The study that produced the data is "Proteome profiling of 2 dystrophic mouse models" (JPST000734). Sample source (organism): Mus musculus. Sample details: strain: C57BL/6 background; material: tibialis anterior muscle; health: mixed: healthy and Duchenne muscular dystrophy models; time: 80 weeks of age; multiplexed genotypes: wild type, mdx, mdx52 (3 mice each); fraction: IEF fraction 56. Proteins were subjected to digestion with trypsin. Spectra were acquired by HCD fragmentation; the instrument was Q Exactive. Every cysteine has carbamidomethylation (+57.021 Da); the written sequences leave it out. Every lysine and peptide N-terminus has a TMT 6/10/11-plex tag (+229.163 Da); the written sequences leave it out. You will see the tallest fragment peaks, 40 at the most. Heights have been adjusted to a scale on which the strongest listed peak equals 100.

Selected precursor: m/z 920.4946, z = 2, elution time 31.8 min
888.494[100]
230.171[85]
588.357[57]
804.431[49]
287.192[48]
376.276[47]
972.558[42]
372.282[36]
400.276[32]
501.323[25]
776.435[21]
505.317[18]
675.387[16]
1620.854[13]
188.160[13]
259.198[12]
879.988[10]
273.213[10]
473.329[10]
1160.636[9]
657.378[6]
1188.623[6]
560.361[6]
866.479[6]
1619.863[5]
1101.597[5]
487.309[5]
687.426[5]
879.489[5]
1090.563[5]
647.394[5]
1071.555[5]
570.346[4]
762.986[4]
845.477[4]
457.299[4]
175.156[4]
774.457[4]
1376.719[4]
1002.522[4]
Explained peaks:
376.276 → y1 +K
505.317 → y2 +E
287.192 → b1 +G
400.276 → b2 +L
501.323 → b3 +T
588.357 → b4 +S
675.387 → b5 +S
804.431 → b6 +E
1002.522 → b8 +PT
1188.623 → b10 +SV
487.309 → y2-18
687.426 → y4-64
774.457 → y5-64
972.558 → y7-64
1101.597 → y8-64
1376.719 → y11-64
570.346 → b4-18
657.378 → b5-18
1071.555 → b9-18
259.198 → a1
372.282 → a2
473.329 → a3
560.361 → a4
647.394 → a5
776.435 → a6
1160.636 → a10
888.494 → precursor-64^2+
230.171 → cleaved tag
Matches:
  GLTSSEPTSVM[+15.9949]EK (firm, 99%)
Modified residues: oxidation on M11
Calculated monoisotopic mass: 1838.9701 Da
Matched intensity: 89%
Bonds covered: 10 of 12
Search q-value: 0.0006
Protein: Collagen alpha-1(XII) chain (Col12a1, Q60847)